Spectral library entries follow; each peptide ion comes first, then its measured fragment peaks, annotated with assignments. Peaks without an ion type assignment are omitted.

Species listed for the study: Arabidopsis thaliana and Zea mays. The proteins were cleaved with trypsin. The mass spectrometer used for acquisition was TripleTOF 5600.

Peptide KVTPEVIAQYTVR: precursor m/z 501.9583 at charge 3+
(200.10 16) = int(AQ)
(274.19 9) = y2
(326.17 12) = int(PEV)
(375.24 20) = y3
(538.30 63) = y4
(555.33 16) = b5
(654.39 100) = b6
(666.34 28) = y5
(720.39 12) = y6-NH3
(737.40 35) = y6
(749.46 12) = b7-H2O
(767.45 50) = b7
(833.45 8) = y7-NH3
(838.50 24) = b8
(850.45 8) = y7
Probability correct: 99%